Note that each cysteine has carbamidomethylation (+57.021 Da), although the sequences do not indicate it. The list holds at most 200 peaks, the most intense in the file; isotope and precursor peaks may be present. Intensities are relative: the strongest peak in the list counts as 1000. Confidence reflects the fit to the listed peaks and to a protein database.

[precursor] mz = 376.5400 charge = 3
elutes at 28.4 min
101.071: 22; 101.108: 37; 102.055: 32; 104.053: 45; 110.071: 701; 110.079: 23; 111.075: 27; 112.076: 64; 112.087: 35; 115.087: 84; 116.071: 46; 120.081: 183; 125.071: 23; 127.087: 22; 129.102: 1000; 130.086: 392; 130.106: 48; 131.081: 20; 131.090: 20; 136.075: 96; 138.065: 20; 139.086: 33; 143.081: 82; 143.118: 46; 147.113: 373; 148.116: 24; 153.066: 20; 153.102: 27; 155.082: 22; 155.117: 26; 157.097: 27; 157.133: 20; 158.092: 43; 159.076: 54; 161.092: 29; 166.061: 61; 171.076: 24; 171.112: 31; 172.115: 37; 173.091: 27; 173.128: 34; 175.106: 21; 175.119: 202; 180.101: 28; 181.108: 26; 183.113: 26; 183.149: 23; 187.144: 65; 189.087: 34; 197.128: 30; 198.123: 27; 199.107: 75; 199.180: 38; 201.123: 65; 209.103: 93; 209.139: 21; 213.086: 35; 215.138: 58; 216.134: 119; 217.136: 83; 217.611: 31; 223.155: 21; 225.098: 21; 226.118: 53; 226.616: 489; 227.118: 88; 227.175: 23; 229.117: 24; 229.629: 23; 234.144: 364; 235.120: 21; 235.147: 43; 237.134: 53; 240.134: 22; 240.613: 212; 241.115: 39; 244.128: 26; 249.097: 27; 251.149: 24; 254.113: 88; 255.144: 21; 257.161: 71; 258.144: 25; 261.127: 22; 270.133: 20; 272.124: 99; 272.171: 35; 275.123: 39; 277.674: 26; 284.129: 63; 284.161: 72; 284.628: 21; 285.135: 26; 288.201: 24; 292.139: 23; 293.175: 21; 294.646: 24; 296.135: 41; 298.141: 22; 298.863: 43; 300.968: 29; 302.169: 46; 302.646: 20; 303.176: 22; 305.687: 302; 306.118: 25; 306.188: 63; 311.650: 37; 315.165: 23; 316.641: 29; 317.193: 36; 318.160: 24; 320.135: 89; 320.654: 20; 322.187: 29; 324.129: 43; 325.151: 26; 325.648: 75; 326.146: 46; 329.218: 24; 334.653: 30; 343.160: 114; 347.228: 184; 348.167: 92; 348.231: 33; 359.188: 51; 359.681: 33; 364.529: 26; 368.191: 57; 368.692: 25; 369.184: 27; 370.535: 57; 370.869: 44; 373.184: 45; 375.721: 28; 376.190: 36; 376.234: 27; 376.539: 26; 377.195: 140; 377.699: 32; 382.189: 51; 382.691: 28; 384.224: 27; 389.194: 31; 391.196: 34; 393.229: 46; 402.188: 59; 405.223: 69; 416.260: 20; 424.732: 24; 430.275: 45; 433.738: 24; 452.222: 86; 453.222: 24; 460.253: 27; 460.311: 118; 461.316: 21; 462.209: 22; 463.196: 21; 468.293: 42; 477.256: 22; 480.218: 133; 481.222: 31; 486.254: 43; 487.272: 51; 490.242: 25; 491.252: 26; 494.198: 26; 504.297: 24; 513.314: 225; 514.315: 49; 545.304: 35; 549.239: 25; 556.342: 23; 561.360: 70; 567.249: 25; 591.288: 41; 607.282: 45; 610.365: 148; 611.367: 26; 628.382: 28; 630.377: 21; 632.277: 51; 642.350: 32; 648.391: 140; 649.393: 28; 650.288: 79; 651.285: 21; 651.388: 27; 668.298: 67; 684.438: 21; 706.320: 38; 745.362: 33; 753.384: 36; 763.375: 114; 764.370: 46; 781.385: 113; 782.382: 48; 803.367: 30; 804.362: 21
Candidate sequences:
1) (+27.99)-KDAHSTLLSK (90%)
PTMs: formylation on the N-terminus
Molecular formula: C48H82N14O17
Matched intensity: 54%
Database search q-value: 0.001
From protein: Protein NipSnap homolog 1 (NIPSNAP1, Q9BPW8)
Location: 56-65
Organism: Homo sapiens
Stretches of unproven order: none
Annotated peaks: 129.10 -> a1; 110.07 -> immonium H; 130.09 -> y1-NH3; 147.11 -> y1; 234.14 -> y2; 240.61 -> b4++; 347.23 -> y3; 648.39 -> y6; 480.22 -> b4; 216.13 -> y2-H2O; 460.31 -> y4; 343.16 -> b3; 763.38 -> b7-H2O; 781.39 -> b7; 272.12 -> b2; 209.10 -> internal AH; 254.11 -> b2-H2O; 452.22 -> a4; 650.29 -> b6-H2O; 325.65 -> b6-H2O++; 284.16 -> internal STL-H2O; 561.36 -> y5; 668.30 -> b6; 201.12 -> internal LS; 187.14 -> internal TL-CO; 284.13 -> b5++; 215.14 -> internal TL; 370.54 -> parent-H2O+++; 382.19 -> b7-H2O++; 782.38 -> b7 isotope; 130.11 -> a1 isotope; 302.17 -> internal STL; 393.23 -> y7++; 326.15 -> internal HST; 370.87 -> parent-H2O+++ isotope; 235.15 -> y2 isotope; 324.13 -> internal DAH; 296.14 -> internal AHS; 241.12 -> b4++ isotope; 275.12 -> b5-H2O++; 199.18 -> internal LL-CO; 101.11 -> immonium K; 753.38 -> a7; 391.20 -> b7++; 189.09 -> internal ST; 173.13 -> internal LS-CO; 348.23 -> y3 isotope; 481.22 -> b4 isotope; 334.65 -> b6++; 197.13 -> internal TL-H2O; 161.09 -> internal ST-CO; 382.69 -> b7-H2O++ isotope; 649.39 -> y6 isotope; 384.22 -> y7-H2O++; 157.10 -> b1; 111.08 -> immonium H isotope; 244.13 -> a2; 491.25 -> b9++; 376.54 -> parent+++; 183.11 -> internal LS-H2O; 325.15 -> b3-H2O; 181.11 -> internal AH-CO; 549.24 -> b5-H2O; 567.25 -> b5; 453.22 -> a4 isotope; 329.22 -> y3-H2O; 171.08 -> internal ST-H2O; 148.12 -> y1 isotope; 227.18 -> internal LL; 315.17 -> a3; 477.26 -> y9-H2O++; 462.21 -> b4-H2O; 303.18 -> internal STL isotope; 463.20 -> b4-NH3; 284.63 -> b5++ isotope; 225.10 -> internal HS; 630.38 -> y6-H2O; 461.32 -> y4 isotope; 131.09 -> y1-NH3 isotope

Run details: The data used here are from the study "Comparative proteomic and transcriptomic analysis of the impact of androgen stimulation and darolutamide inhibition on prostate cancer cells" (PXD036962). The sample was prepared from Homo sapiens. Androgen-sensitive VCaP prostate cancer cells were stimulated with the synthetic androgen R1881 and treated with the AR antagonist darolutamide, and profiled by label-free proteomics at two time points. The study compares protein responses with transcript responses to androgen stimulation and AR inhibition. Sample details: strain: VCaP; material: prostate cancer cell line. The protease used was trypsin. How were the spectra acquired? On Q Exactive Plus, using HCD.